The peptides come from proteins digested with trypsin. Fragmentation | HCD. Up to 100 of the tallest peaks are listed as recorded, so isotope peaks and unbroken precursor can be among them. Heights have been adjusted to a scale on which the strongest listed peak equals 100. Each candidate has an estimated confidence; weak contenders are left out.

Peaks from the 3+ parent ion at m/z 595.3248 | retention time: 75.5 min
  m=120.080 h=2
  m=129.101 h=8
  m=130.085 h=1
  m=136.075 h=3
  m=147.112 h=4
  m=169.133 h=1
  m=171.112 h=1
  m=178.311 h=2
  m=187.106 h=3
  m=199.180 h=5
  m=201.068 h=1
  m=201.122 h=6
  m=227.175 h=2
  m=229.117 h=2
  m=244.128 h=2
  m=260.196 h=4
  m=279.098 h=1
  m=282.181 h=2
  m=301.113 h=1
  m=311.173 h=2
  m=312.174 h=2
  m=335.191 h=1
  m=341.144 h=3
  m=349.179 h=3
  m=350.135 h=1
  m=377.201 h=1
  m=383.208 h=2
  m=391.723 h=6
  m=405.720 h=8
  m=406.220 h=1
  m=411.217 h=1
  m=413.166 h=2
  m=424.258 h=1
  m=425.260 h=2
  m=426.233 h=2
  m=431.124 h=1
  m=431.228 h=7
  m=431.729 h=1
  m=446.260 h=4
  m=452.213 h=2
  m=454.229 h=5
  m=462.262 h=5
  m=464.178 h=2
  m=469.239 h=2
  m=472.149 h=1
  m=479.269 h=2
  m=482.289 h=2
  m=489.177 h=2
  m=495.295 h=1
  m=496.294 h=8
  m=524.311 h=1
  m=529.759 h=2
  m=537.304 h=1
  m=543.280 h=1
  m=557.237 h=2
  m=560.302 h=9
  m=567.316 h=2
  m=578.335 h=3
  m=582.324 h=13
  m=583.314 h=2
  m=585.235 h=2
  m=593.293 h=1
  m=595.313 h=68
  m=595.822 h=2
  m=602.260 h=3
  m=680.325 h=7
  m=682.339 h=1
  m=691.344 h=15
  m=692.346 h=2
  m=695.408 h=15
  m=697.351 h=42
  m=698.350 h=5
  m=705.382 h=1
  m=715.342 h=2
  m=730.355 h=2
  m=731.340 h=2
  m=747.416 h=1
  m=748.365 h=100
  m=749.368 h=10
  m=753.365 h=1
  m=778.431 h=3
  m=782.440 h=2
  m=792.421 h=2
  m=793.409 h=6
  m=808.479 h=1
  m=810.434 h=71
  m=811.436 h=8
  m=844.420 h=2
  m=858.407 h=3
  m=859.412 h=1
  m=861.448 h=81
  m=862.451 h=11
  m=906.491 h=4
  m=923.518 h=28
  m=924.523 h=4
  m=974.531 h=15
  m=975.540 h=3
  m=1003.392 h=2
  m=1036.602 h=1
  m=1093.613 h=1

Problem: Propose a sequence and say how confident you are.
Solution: DIKPENILIGMNGELK
Estimated confidence: 99%

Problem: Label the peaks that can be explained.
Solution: 129.101 is y1-H2O, 130.085 is y1-NH3, 147.112 is y1, 171.112 is int(IG), 199.180 is int(IL-CO), 201.122 is a2, 227.175 is int(IL), 229.117 is b2, 260.196 is y2, 301.113 is int(NGE), 341.144 is int(PEN), 349.179 is b6^2, 405.720 is b7^2, 406.220 is b7^2 iso1, 431.228 is y8^2, 431.729 is y8^2 iso1, 446.260 is y4, 454.229 is int(PENI), 462.262 is b8^2, 469.239 is int(KPEN), 543.280 is y5-NH3, 560.302 is y5, 567.316 is int(PENIL), 680.325 is b6-NH3, 691.344 is y6, 692.346 is y6 iso1, 697.351 is b6, 698.350 is b6 iso1, 705.382 is y13-H2O^2, 730.355 is y7-H2O, 731.340 is y7-NH3, 748.365 is y7, 749.368 is y7 iso1, 778.431 is y14^2, 782.440 is a7, 792.421 is b7-H2O, 793.409 is b7-NH3, 810.434 is b7, 811.436 is b7 iso1, 844.420 is y8-NH3, 861.448 is y8, 862.451 is y8 iso1, 906.491 is b8-NH3, 923.518 is b8, 924.523 is b8 iso1, 974.531 is y9, 975.540 is y9 iso1, 1036.602 is b9, 1093.613 is b10